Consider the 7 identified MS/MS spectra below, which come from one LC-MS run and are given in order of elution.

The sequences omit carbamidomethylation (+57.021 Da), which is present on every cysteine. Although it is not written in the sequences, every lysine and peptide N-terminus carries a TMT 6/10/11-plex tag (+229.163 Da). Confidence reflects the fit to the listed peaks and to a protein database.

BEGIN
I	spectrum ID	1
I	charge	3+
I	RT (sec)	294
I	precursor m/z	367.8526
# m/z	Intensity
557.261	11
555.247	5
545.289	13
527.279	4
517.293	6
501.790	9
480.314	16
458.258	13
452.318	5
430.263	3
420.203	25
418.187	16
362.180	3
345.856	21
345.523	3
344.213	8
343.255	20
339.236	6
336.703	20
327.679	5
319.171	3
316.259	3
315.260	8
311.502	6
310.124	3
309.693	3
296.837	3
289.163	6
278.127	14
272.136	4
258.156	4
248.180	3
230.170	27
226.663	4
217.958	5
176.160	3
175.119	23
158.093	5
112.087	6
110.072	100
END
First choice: NNSHMNR
Match confidence: almost certain
Annotated peaks:
ion	m/z
y1	175.119
y2	289.163
y3	420.203
y4	557.261
b1	344.213
b2	458.258
b3	545.289
y1-17	158.093
y2-17	272.136
b3-18	527.279
a2	430.263
a3	517.293
prec-17(3+)	362.180
immonium H	110.072
immonium R-17	112.087
whole tag	230.170

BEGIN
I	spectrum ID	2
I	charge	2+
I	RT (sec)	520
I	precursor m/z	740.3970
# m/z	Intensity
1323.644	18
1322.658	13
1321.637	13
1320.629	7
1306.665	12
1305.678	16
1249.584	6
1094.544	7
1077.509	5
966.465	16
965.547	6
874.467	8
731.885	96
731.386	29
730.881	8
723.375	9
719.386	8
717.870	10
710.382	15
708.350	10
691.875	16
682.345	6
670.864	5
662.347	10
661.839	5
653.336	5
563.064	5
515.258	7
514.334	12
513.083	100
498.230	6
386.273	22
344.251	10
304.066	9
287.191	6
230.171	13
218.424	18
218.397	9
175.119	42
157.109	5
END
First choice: RQPEPGAPGGER
Match confidence: highly likely
Annotated peaks:
ion	m/z
y1	175.119
y5	515.258
y10	966.465
b1	386.273
b2	514.334
b7	965.547
b11	1305.678
b11(2+)	653.336
y1-18	157.109
y5-17	498.230
y11-17	1077.509
prec-18(2+)	731.386
prec-17(2+)	731.885
whole tag	230.171

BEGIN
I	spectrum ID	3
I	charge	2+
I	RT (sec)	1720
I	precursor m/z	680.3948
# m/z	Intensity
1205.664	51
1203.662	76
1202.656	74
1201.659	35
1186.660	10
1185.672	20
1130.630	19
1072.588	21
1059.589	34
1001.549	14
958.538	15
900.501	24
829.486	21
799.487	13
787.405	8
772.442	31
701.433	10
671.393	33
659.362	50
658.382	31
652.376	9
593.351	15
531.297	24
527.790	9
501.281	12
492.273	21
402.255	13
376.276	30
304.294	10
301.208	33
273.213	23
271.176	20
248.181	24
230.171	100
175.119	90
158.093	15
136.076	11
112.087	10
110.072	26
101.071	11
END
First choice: ATEQLQTALR
Match confidence: almost certain
Annotated peaks:
ion	m/z
y1	175.119
y6	701.433
y7	829.486
y8	958.538
y9	1059.589
b1	301.208
b2	402.255
b3	531.297
b4	659.362
b5	772.442
b6	900.501
b7	1001.549
b8	1072.588
b9	1185.672
y1-17	158.093
y2-17	271.176
a1	273.213
prec-18(2+)	671.393
immonium Q	101.071
immonium R-17	112.087
whole tag	230.171

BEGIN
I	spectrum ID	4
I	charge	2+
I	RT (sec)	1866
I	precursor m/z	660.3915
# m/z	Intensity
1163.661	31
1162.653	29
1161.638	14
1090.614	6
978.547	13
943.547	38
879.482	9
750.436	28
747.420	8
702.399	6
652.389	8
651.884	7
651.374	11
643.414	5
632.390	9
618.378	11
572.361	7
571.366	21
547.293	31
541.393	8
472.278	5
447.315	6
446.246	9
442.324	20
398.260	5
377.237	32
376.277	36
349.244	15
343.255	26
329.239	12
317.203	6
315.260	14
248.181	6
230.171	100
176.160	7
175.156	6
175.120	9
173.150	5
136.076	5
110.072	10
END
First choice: FPVEGGQK
Match confidence: highly likely
Annotated peaks:
ion	m/z
y1	376.277
y4	618.378
y5	747.420
y7	943.547
y7(2+)	472.278
b1	377.237
b4	702.399
a1	349.244
prec-18(2+)	651.374
prec-17(2+)	651.884
whole tag	230.171
prec-17(2+) 13C	652.389

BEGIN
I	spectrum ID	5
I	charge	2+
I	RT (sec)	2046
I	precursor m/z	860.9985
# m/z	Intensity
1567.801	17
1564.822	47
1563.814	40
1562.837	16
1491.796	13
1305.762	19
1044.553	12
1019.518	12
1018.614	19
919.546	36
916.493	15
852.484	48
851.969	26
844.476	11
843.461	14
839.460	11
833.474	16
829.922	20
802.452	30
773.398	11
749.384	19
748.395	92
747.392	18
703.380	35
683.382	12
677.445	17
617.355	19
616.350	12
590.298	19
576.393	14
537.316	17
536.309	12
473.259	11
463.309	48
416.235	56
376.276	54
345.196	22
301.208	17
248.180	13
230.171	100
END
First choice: ADSSLVNQTISK
Match confidence: almost certain
Annotated peaks:
ion	m/z
y1	376.276
y2	463.309
y3	576.393
y4	677.445
y6	919.546
y7	1018.614
y10	1305.762
b1	301.208
b2	416.235
b4	590.298
b5	703.380
b6	802.452
b7	916.493
b8	1044.553
prec-17(2+)	852.484
whole tag	230.171

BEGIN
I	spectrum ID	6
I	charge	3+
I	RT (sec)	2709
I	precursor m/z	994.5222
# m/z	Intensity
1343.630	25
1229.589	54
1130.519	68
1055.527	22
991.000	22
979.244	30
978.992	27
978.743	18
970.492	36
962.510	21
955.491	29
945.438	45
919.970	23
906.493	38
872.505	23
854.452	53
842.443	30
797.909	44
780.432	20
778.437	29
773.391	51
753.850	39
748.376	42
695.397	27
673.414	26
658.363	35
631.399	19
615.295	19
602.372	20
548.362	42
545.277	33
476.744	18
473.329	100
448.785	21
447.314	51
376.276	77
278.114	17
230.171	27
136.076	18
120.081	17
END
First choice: RPYPHDEELEVLMAAEAQAEPK
Match confidence: almost certain
Annotated peaks:
ion	m/z
y1	376.276
y2	473.329
y3	602.372
y4	673.414
y6	872.505
b10(2+)	748.376
b11(2+)	797.909
b12(2+)	854.452
b13(2+)	919.970
b14(2+)	955.491
b15(2+)	991.000
b16(2+)	1055.527
immonium Y	136.076
whole tag	230.171

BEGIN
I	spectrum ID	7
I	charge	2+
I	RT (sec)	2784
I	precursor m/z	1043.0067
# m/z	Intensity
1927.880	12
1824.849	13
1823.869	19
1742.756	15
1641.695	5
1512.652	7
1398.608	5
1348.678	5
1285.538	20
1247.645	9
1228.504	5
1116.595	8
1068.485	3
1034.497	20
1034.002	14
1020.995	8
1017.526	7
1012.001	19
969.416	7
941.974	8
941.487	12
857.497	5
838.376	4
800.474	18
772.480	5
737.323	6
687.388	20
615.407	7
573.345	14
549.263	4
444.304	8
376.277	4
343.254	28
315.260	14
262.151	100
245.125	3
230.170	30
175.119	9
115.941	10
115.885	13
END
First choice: ITENIGCVMTGMTADSR
Match confidence: almost certain
Annotated peaks:
ion	m/z
y1	175.119
y2	262.151
y5	549.263
y7	737.323
y8	838.376
y9	969.416
y10	1068.485
y11	1228.504
y12	1285.538
y13	1398.608
y14	1512.652
y15	1641.695
y16	1742.756
b1	343.254
b2	444.304
b3	573.345
b4	687.388
b5	800.474
b6	857.497
b7	1017.526
b8	1116.595
b9	1247.645
b10	1348.678
b15	1823.869
y2-17	245.125
a1	315.260
a5	772.480
prec-18(2+)	1034.002
prec-17(2+)	1034.497
whole tag	230.170

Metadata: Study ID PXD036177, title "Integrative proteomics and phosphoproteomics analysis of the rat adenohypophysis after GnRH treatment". The sample originates from Rattus norvegicus. Experimental condition: material: adenohypophysis; multiplexed conditions: negative control and GnRH (gonadorelin) treated. Protein digestion was performed with trypsin. Fragmentation by HCD; spectra measured on Q Exactive HF.